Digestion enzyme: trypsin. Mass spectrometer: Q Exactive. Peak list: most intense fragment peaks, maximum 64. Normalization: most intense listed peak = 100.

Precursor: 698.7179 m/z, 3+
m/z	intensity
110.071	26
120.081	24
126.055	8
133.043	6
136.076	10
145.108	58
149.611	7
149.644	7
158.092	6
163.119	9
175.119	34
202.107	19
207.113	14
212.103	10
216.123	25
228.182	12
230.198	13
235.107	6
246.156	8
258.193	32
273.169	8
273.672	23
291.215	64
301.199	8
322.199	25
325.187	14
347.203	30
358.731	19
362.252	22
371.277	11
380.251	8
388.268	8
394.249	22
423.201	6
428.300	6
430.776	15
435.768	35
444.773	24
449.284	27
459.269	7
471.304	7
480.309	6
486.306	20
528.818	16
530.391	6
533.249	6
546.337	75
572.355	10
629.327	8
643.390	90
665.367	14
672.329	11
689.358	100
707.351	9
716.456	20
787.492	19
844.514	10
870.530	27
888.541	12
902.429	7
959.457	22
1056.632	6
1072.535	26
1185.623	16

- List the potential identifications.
  (itraq4)-LK(itraq4)GEATVSFDDPPSAK(itraq4)
Probability: 99%
Not ruled out: none

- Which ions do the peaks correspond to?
  643.390 → y5
546.337 → y4
291.215 → y1
145.108 → intact tag
435.768 → b6-H2O++
258.193 → b1
870.530 → b6-H2O
449.284 → y3
322.199 → y5++
444.773 → b6++
120.081 → Imm-F
273.672 → y4++
394.249 → b5++
362.252 → y2
716.456 → b4
358.731 → b4++
787.492 → b5
528.818 → b8-H2O++
207.113 → internal-SF-CO
230.198 → a1
888.541 → b6
459.269 → internal-K(itraq4)GE
1056.632 → b8-H2O
530.391 → b2
235.107 → internal-SF